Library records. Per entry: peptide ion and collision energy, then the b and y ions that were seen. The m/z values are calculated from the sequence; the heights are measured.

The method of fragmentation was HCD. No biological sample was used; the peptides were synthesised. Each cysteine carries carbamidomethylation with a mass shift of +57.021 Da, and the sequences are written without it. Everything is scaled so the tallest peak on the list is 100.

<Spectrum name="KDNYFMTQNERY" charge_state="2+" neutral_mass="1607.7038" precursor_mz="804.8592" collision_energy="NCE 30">
<mz_array>182.081 244.129 338.182 358.172 467.225 521.235 581.268 668.304 709.326 714.322 799.344 810.374 941.415 1088.483 1251.546 1365.589 1480.616</mz_array>
<intensity_array>13 22 19 12 9 15 18 13 22 29 11 63 82 100 14 27 20</intensity_array>
<label>"y1" "b2" "y2" "b3" "y3" "b4" "y4" "b5" "y5" "b11++" "b6" "y6" "y7" "y8" "y9" "y10" "y11"</label>
</Spectrum>

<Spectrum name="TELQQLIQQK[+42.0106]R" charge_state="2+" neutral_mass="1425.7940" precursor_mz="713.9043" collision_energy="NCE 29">
<mz_array>175.119 231.098 344.182 345.224 472.240 473.283 478.288 542.317 598.859 600.299 601.342 713.383 714.426 826.467 827.510 954.525 955.568 1083.627 1196.711 1252.690</mz_array>
<intensity_array>16 62 20 17 15 31 3 8 12 14 87 64 100 7 69 2 85 35 17 2</intensity_array>
<label>"y1" "b2" "b3" "y2" "b4" "y3" "y7++" "y8++" "y9++" "b5" "y4" "b6" "y5" "b7" "y6" "b8" "y7" "y8" "y9" "b10"</label>
</Spectrum>

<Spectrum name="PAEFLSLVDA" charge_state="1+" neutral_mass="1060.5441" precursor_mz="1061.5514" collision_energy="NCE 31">
<mz_array>169.097 298.140 445.208 558.292 645.324 758.408 857.477 972.504</mz_array>
<intensity_array>25 90 100 48 36 12 6 5</intensity_array>
<label>"b2" "b3" "b4" "b5" "b6" "b7" "b8" "b9"</label>
</Spectrum>

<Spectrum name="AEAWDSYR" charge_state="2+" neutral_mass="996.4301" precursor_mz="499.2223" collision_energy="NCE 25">
<mz_array>201.087 272.124 338.182 363.664 399.182 425.214 458.203 540.241 726.321 797.358 926.400</mz_array>
<intensity_array>60 20 2 5 9 14 3 44 50 100 3</intensity_array>
<label>"b2" "b3" "y2" "y5++" "y6++" "y3" "b4" "y4" "y5" "y6" "y7"</label>
</Spectrum>

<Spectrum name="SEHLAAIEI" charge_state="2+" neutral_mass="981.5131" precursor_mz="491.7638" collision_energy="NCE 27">
<mz_array>132.102 261.145 354.141 361.695 426.217 467.225 538.262 609.299 722.383 851.426</mz_array>
<intensity_array>57 9 13 2 2 18 28 100 60 45</intensity_array>
<label>"y1" "y2" "b3" "b7++" "b8++" "b4" "b5" "b6" "b7" "b8"</label>
</Spectrum>

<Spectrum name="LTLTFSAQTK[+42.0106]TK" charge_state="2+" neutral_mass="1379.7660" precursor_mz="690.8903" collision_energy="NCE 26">
<mz_array>147.113 215.139 248.160 328.223 418.266 429.271 476.759 519.314 527.282 576.339 583.824 634.348 647.372 663.371 718.409 734.408 805.441 952.510 1053.557 1133.620 1166.642 1267.689</mz_array>
<intensity_array>6 45 8 4 9 21 13 18 8 4 20 3 21 2 41 1 100 97 96 2 44 6</intensity_array>
<label>"y1" "b2" "y2" "b3" "y3" "b4" "y8++" "y4" "y9++" "b5" "y10++" "y11++" "y5" "b6" "y6" "b7" "y7" "y8" "y9" "b10" "y10" "y11"</label>
</Spectrum>

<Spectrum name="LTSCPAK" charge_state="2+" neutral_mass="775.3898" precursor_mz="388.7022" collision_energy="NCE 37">
<mz_array>147.113 215.139 218.150 315.203 475.233 562.265 663.313</mz_array>
<intensity_array>42 8 25 100 13 13 13</intensity_array>
<label>"y1" "b2" "y2" "y3" "y4" "y5" "y6"</label>
</Spectrum>

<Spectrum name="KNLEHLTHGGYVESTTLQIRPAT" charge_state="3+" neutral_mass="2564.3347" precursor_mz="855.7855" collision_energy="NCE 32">
<mz_array>243.145 288.155 343.203 356.229 444.257 485.272 487.264 515.775 544.309 557.341 622.331 625.817 675.352 685.399 735.415 739.873 783.389 798.483 833.913 836.462 865.447 884.437 899.531 940.979 973.521 1000.579 1005.008 1041.042 1087.611 1105.564 1162.106 1216.653 1219.127 1250.628 1315.722</mz_array>
<intensity_array>4 6 1 6 12 3 4 4 100 11 4 29 16 16 5 14 4 14 2 4 5 7 15 1 4 9 1 2 19 3 1 15 2 2 5</intensity_array>
<label>"b2" "y3" "y6++" "b3" "y4" "b4" "b8++" "b9++" "y10++" "y5" "b5" "b11++" "b12++" "y6" "b6" "b13++" "b14++" "y7" "b15++" "b7" "y16++" "b16++" "y8" "b17++" "b8" "y9" "b18++" "y19++" "y10" "y20++" "y21++" "y11" "y22++" "b11" "y12"</label>
</Spectrum>

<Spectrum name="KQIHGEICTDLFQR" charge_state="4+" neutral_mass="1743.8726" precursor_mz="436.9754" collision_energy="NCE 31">
<mz_array>175.119 225.627 254.156 282.169 303.178 347.188 370.245 403.730 450.246 483.745 507.304 534.269 563.330 564.325 591.782 648.324 678.357 693.368 806.452 966.483 1182.557</mz_array>
<intensity_array>19 9 2 4 50 18 4 34 100 19 9 5 41 13 22 1 10 13 19 2 4</intensity_array>
<label>"y1" "y3++" "b4++" "y4++" "y2" "b6++" "b3" "b7++" "y3" "b8++" "b4" "b9++" "y4" "b5" "b10++" "b11++" "y5" "b6" "b7" "b8" "b10"</label>
</Spectrum>

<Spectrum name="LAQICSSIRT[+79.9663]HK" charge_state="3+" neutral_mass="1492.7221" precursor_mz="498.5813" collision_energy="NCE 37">
<mz_array>147.113 185.128 284.172 313.187 411.205 454.721 534.736 591.279 690.826 734.371 821.403 908.435 1068.466</mz_array>
<intensity_array>100 94 59 48 10 13 32 21 11 11 21 37 20</intensity_array>
<label>"y1" "b2" "y2" "b3" "y6++" "y7++" "y8++" "y9++" "y11++" "y5" "y6" "y7" "y8"</label>
</Spectrum>